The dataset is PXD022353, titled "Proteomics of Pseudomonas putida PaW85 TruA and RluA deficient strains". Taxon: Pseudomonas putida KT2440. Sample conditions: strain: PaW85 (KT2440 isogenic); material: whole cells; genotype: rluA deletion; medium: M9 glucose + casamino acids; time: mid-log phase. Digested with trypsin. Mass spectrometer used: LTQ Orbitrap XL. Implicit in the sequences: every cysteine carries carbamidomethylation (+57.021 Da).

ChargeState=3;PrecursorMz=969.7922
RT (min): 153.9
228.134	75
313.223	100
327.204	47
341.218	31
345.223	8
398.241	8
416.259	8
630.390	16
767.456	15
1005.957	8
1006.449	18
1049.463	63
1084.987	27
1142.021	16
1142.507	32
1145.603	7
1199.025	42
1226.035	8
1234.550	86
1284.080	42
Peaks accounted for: 345.223 y3 +GLR, 416.259 y4 +A, 630.390 y6 +TL, 767.456 y7 +H, 1145.603 y10 +NTY, 1005.957 y18(2+), 1049.463 y19(2+) +S, 1084.987 y20(2+) +A, 1142.021 y21(2+) +N, 1199.025 y22(2+) +N, 1234.550 y23(2+) +A, 1284.080 y24(2+) +V, 228.134 b3 +IGG, 341.218 b4 +I, 1226.035 y23-17(2+), 313.223 a4, 327.204 int GGIV, 398.241 int IVAN
First choice: IGGIVANNASGMCCGTAQNTYHTLAGLR
Confidence in the match: 85%
Next best: n/a
PTMs: only the fixed ones | Monoisotopic mass: 2906.3586 Da | Backbone bonds with an ion: 13 of 27 | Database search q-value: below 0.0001 | From protein: D-lactate dehydrogenase (cytochrome) (dld2, Q88DT2) | Taxon: Pseudomonas putida